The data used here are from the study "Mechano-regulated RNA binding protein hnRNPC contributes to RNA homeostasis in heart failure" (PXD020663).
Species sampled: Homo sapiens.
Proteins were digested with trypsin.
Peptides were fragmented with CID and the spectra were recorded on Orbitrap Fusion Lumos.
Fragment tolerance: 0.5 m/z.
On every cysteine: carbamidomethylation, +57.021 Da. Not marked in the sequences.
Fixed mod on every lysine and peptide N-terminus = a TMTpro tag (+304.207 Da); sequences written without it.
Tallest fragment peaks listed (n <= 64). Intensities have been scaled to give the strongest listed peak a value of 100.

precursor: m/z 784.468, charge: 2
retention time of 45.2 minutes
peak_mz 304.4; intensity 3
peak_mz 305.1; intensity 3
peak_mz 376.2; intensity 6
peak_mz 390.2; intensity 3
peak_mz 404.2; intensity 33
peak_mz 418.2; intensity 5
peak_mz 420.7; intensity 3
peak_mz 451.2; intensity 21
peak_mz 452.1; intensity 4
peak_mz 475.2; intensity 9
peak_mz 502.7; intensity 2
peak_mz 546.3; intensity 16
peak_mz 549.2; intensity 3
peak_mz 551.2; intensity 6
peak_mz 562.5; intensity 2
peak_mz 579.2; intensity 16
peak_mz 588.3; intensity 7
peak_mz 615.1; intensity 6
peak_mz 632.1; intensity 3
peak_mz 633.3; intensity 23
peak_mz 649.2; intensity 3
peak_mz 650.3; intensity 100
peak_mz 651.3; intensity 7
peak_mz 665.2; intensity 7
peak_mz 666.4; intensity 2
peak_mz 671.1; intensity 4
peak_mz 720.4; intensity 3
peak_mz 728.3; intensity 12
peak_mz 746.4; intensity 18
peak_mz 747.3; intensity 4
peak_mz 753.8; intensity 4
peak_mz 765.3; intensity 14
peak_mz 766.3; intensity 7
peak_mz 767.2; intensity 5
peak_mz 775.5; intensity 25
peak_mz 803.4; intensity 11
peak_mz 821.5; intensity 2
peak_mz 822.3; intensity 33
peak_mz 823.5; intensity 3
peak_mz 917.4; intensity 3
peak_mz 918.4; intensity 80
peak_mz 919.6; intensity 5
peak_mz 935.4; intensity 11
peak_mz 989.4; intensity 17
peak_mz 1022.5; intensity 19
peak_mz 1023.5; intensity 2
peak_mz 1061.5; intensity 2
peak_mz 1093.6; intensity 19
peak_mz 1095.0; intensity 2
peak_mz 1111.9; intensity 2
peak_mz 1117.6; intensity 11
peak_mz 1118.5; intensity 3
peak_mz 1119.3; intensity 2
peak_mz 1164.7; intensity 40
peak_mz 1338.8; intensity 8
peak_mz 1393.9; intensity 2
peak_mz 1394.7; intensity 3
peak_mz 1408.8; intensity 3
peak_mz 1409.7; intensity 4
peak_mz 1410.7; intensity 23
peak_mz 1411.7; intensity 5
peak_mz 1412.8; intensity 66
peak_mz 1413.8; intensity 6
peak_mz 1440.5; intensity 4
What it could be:
1) VAASIGN[Deamidated]AQK 99%
Elemental formula: C56[13C]14H120N14[15N]4O21; Calculated monoisotopic mass: 1566.9227 Da; Matched intensity: 73%; Observed mass: 1566.921 Da; Order not fixed by the main ion series: none
Annotated peaks: 376.2 a1, 404.2 b1, 451.2 y1, 452.1 y1 M+1, 475.2 b2, 546.3 b3, 579.2 y2, 633.3 b4, 650.3 y3, 651.3 y3 M+1, 728.3 b5-H2O, 746.4 b5, 765.3 y4, 766.3 y4 M+1, 775.5 precursor-H2O^2, 803.4 b6, 822.3 y5, 823.5 y5 M+1, 917.4 y6-H2O, 918.4 b7, 919.6 b7 M+1, 935.4 y6, 989.4 b8, 1022.5 y7, 1023.5 y7 M+1, 1093.6 y8, 1117.6 b9, 1118.5 b9 M+1, 1164.7 y9